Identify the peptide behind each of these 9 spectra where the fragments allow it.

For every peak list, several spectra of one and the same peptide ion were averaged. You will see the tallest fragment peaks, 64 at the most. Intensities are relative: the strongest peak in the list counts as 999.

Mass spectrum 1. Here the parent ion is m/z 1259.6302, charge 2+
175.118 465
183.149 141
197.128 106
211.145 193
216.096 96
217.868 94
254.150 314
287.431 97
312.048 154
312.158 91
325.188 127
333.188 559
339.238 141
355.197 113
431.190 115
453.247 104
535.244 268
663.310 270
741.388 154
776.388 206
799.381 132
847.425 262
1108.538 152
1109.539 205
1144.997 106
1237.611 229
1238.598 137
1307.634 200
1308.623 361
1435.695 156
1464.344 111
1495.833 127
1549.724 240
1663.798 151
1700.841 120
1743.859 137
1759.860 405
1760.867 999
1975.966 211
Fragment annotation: y1+ +R 175.12, y3+ +SA 333.19, y5+ +SD 535.24, y6+ +Q 663.31, y7+ +L 776.39, y8+ +A 847.43, y10+ +NF 1108.54, y12+ +AQ 1307.63, y13+ +Q 1435.70, y14+ +N 1549.72, y16+ +PL 1759.86, y18+ +N[Deamidated]T 1975.97, y4-NH3+ 431.19, b3-H2O+ 254.15, b8-H2O+ 741.39, internal-PL-CO 183.15, internal-PL 211.15, internal-QS 216.10, internal-PLN 325.19, internal-PLNQ 453.25, y10+ M+1 1109.54
Match: LGTLTGN[Deamidated]TPLNQAQNFALQSDSAR (moderate); alternatively LGTLTGNTPLN[Deamidated]QAQNFALQSDSAR (very weak)
Positional isomers that this scan does not fully resolve.

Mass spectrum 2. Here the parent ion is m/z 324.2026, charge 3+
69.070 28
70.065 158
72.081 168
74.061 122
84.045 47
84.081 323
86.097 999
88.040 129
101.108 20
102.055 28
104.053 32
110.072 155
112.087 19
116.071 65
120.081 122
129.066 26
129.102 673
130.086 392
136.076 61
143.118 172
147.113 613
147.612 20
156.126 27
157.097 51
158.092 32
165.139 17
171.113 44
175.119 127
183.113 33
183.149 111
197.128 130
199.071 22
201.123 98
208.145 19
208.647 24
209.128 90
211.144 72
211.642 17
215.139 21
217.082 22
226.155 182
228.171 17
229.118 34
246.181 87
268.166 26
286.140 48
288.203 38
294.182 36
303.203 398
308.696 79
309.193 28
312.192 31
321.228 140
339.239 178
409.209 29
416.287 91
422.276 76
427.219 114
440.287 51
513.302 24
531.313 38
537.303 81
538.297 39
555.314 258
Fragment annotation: y1+ +K 147.11, y1++ 74.06, y2+ +V 246.18, y3+ +G 303.20, y4+ +L 416.29, y4++ 208.65, y5+ +D 531.31, b2+ +KP 226.16, b3+ +I 339.24, b4+ +T 440.29, b5+ +D 555.31, y1-H2O+ 129.10, y1-NH3+ 130.09, y2-H2O+ 228.17, y5-H2O+ 513.30, b2-H2O+ 208.15, b2-NH3+ 209.13, b3-H2O+ 321.23, b4-H2O+ 422.28, b4-H2O++ 211.64, b5-H2O+ 537.30, a1+ 101.11, internal-LG-CO 143.12, internal-GV 157.10, internal-LG 171.11, internal-PI-CO 183.15, internal-IT-H2O 197.13, internal-TD-H2O 199.07, internal-DL-CO 201.12, internal-PI 211.14, internal-IT 215.14, internal-TD 217.08, internal-DL 229.12, internal-DLG 286.14, internal-PIT-H2O 294.18, internal-PIT 312.19, internal-PITD 427.22, Imm-P 70.07, Imm-V 72.08, Imm-K-NH3 84.08, Imm-L/I 86.10, Imm-D 88.04
Match: KPITDLGVK (very strong)
Chemical formula: C44H79N11O13
Share of listed intensity explained: 86%

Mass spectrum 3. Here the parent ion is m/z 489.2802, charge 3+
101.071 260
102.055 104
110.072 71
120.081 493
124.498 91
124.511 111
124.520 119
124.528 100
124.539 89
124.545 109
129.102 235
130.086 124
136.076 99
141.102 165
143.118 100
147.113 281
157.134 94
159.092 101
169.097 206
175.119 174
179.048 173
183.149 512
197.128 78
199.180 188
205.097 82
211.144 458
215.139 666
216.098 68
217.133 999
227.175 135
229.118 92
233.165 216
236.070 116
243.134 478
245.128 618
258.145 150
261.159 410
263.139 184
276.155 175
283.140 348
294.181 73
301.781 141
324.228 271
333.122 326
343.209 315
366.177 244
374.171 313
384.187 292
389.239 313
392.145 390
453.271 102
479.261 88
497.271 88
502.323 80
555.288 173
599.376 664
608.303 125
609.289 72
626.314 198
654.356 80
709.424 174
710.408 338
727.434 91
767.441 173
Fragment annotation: y1+ +K 147.11, y2+ +E 276.16, y3+ +L 389.24, y4+ +I 502.32, y5+ +P 599.38, y6+ +Q 727.43, b2+ +LE 243.13, b6+ 626.31, y1-H2O+ 129.10, y1-NH3+ 130.09, y2-H2O+ 258.15, y6-H2O+ 709.42, y6-NH3+ 710.41, b6-H2O+ 608.30, b6-NH3+ 609.29, a2+ 215.14, internal-PAN 283.14, internal-PIL 324.23, internal-PANT 384.19, internal-PILE 453.27, internal-PANTL 497.27, Imm-Q 101.07, Imm-E 102.06
Match: LEPANTLQPILEK (very strong)
Chemical formula: C66H112N16O21
Share of listed intensity explained: 39%

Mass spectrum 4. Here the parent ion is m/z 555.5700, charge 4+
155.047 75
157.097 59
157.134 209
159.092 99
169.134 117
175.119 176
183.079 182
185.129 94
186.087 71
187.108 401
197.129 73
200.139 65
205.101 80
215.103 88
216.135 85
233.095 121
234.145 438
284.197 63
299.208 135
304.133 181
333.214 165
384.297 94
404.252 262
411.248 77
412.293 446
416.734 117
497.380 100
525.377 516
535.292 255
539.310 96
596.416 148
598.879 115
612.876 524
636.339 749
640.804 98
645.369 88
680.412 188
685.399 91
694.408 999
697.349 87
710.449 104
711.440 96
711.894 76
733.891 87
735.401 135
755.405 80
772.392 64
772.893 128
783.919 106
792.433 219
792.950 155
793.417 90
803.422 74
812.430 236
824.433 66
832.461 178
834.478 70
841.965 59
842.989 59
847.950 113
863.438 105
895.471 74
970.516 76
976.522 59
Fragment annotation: y2+ +SK 234.15, y3+ +V 333.21, y4+ +A 404.25, y5+ +M 535.29, y6+ +T 636.34, y8+ +PV 832.46, y8++ 416.73, y13++ 711.89, y14++ +S 755.41, y15++ +G 783.92, y16++ +G 812.43, y17++ +A 847.95, b3+ +KGI 299.21, b4+ +I 412.29, b5+ +L 525.38, b6+ +A 596.42, b13++ 612.88, b14++ +Y 694.41, b17++ +PVT 842.99, y2-H2O+ 216.14, y16-H2O++ 803.42, b14-H2O++ 685.40, b17-NH3++ 834.48, a4+ 384.30, a5+ 497.38, internal-LA-CO 157.13, internal-PV-CO 169.13, internal-LA 185.13, internal-AGG 186.09, internal-VS 187.11, internal-PV 197.13, internal-TM-CO 205.10, internal-TM 233.10, internal-GII 284.20, internal-TMA 304.13
Match: KGIILAGGSGTRLYPVTMAVSK (very strong)
Chemical formula: C99H171N27O28S
Share of listed intensity explained: 71%

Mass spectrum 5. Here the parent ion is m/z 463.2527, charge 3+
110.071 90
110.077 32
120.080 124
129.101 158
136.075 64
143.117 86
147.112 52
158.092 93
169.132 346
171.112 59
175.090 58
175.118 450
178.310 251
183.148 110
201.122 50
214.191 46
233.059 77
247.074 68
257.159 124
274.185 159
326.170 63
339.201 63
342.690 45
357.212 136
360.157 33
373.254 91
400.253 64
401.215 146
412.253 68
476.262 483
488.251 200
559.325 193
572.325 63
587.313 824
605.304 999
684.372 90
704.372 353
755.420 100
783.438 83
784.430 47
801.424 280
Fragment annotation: y1+ +R 175.12, y2+ +V 274.19, y3+ +V 373.25, y4+ +C 476.26, y5+ +E 605.30, y6+ +V 704.37, y7+ +P 801.42, y7++ 401.22, b3+ +KLD 357.21, b4+ +M 488.25, b5+ +V 587.31, b6+ +P 684.37, b6++ 342.69, b7+ +V 783.44, y1-NH3+ 158.09, y2-NH3+ 257.16, b3-H2O+ 339.20, a2+ 214.19, a5+ 559.33, internal-EC 233.06, internal-DM 247.07, internal-PVE 326.17, internal-LDM 360.16, b7+ M+1 784.43
Match: KLDMVPVECVVR (very strong)
Chemical formula: C60H106N16O17S2
Share of listed intensity explained: 74%

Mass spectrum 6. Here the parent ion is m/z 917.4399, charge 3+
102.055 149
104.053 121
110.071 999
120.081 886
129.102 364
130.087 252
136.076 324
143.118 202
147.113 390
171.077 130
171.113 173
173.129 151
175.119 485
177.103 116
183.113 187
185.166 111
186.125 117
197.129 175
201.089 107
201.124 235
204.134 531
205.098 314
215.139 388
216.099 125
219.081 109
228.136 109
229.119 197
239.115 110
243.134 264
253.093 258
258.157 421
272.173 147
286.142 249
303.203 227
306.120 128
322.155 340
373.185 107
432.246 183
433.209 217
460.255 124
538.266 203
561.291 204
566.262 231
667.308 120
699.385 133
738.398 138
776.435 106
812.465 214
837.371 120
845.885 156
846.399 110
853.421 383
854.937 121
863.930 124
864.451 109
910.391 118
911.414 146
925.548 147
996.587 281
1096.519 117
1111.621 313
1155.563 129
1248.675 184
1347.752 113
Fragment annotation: y1+ +R 175.12, y2+ +M[Oxidation] 322.16, b2+ +LE 243.13, b5+ +EGH 566.26, b6+ +T 667.31, b8+ +NE 910.39, y2-CH4SO+ 258.16, y6-CH4SO+ 699.39, y6-H2O++ 373.19, y7-CH4SO+ 812.47, y8-CH4SO+ 925.55, y9-CH4SO+ 996.59, y10-CH4SO+ 1111.62, y11-CH4SO+ 1248.68, y12-CH4SO+ 1347.75, a2+ 215.14, a5+ 538.27, Imm-E 102.06, Imm-M 104.05, Imm-H 110.07
Match: LEEGHTNEVNSEVHDALLQVVDM[Oxidation]R (strong)
Chemical formula: C114H184N34O43S
Share of listed intensity explained: 37%

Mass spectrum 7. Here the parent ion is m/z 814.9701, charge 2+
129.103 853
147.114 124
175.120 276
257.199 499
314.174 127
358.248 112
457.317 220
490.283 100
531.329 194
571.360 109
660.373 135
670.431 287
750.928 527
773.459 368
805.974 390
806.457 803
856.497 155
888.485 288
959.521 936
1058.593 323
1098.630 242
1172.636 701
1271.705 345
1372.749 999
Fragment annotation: y1+ +R 175.12, y5+ 531.33, y6+ +E 660.37, y7+ +I 773.46, y8+ +D 888.49, y9+ +A 959.52, y10+ +V 1058.59, y11+ +N 1172.64, y12+ +V 1271.71, y13+ +T 1372.75, y14++ +K 750.93, b2+ +KK 257.20, b3+ +T 358.25, b4+ +V 457.32, b5+ +N 571.36, b6+ +V 670.43, b8+ +AD 856.50, b10+ +IE 1098.63, precursor-H2O++ 805.97, precursor-NH3++ 806.46
Match: KKTVNVADIESVVAR (very strong)
Chemical formula: C70H125N21O23
Share of listed intensity explained: 87%

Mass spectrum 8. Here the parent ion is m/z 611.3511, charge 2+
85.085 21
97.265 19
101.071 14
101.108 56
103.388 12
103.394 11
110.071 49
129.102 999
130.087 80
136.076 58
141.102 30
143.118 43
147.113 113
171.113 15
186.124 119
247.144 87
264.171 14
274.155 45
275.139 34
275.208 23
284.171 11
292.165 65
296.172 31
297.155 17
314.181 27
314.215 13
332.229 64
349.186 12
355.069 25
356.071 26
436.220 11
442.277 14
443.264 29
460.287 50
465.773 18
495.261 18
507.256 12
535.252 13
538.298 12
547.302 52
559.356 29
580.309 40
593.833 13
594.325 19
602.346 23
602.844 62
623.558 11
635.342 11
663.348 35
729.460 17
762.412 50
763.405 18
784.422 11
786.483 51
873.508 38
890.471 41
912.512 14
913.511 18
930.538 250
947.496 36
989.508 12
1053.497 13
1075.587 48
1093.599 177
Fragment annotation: y1+ +K 147.11, y2+ +K 275.21, y3+ +G 332.23, y4+ +Q 460.29, y5+ +V 559.36, y7+ +GL 729.46, y8+ +G 786.48, y9+ +S 873.51, y10+ +G 930.54, y10++ 465.77, y11+ +Y 1093.60, y11++ 547.30, b2+ +KY 292.17, b3+ +G 349.19, b4+ +S 436.22, b7+ +GGL 663.35, b8+ +V 762.41, b9+ +Q 890.47, b10+ +G 947.50, b11+ +K 1075.59, b11++ 538.30, y1-H2O+ 129.10, y1-NH3+ 130.09, y3-H2O+ 314.22, y4-H2O+ 442.28, y4-NH3+ 443.26, y10-NH3+ 913.51, b2-H2O+ 274.16, b2-NH3+ 275.14, a1+ 101.11, a2+ 264.17, a7+ 635.34, precursor-H2O++ 602.35, precursor-NH3++ 602.84, internal-GL-CO 143.12, internal-GL 171.11, internal-GK 186.12, internal-QGK 314.18, Imm-Q 101.07, Imm-Y 136.08, b8+ M+1 763.41
Match: KYGSGGLVQGKK (very strong)
Chemical formula: C54H92N16O16
Share of listed intensity explained: 85%

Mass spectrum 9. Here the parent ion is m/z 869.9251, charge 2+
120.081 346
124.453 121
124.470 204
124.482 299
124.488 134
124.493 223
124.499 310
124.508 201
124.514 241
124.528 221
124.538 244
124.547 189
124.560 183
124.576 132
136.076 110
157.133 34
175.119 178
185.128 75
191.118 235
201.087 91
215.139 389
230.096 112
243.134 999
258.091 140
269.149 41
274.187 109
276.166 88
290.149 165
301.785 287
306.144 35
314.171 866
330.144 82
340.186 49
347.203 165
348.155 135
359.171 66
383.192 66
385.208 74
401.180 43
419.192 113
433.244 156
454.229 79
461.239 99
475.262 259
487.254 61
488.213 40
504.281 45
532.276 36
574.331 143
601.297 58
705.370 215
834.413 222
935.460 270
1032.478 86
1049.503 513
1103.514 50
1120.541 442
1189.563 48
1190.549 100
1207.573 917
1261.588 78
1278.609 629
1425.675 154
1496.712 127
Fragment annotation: y1+ +R 175.12, y2+ +T 276.17, y3+ +A 347.20, y4+ +Q 475.26, y5+ +V 574.33, y6+ +M 705.37, y7+ +E 834.41, y8+ +T 935.46, y9+ +N 1049.50, y10+ +A 1120.54, y11+ +S 1207.57, y12+ +A 1278.61, y13+ +F 1425.68, y14+ +A 1496.71, b2+ +LE 243.13, b3+ +A 314.17, b4+ +F 461.24, b5+ +A 532.28, y9-NH3+ 1032.48, y10-NH3+ 1103.51, y11-H2O+ 1189.56, y11-NH3+ 1190.55, y12-NH3+ 1261.59, b6-H2O+ 601.30, a2+ 215.14, a4+ 433.24, a5+ 504.28, internal-EA 201.09, internal-AFA 290.15, internal-FAS 306.14, internal-EAF-H2O 330.14, internal-EAF 348.16, internal-MVQ 359.17, internal-EAFA 419.19, internal-EMVQ 488.21, Imm-F 120.08
Match: LEAFASANTEMVQATR (very strong)
Chemical formula: C73H119N21O26S
Share of listed intensity explained: 67%

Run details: organism=Escherichia coli. Precursor fragmentation: HCD.